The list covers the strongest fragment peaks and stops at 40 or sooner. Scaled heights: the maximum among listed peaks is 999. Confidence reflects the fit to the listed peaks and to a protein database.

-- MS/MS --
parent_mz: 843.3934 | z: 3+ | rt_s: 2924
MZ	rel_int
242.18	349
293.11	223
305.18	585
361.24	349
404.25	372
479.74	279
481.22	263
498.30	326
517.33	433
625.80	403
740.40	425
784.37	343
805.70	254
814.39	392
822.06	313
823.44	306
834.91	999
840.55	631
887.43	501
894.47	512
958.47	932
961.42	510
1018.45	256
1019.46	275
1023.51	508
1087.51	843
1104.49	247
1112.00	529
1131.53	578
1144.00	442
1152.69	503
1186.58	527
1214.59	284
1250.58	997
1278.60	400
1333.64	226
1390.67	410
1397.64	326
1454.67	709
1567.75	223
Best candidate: IKGEGEAEM[+15.9949]LGFYEAM[+15.9949]QNHTIK
Chance of being right: 99%
Could also be: nothing close
Modifications: oxidation on M9 and oxidation on M16
Mass error: -5.5 ppm
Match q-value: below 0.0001
Neutral mass: 2527.158 Da
Ions assigned:
1250.58	y10
958.47	y8
1087.51	y9
1454.67	y12
1131.53	b11
1112.00	y20-64^2
1186.58	y10-64
894.47	y8-64
961.42	b9
1023.51	y9-64
887.43	y7
1144.00	y20^2
740.40	y6
1390.67	y12-64
625.80	y10^2
1278.60	b12
814.39	b8
361.24	y3
242.18	b2
498.30	y4
1397.64	y11
822.06	precursor-64^3
823.44	y7-64
1214.59	b12-64
479.74	y8^2
481.22	b9^2
805.70	y21^3
1333.64	y11-64
1567.75	y13
293.11	int(YE)

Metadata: The proteins underwent trypsin digestion. Precursors were fragmented using HCD; instrument: Orbitrap Fusion Lumos.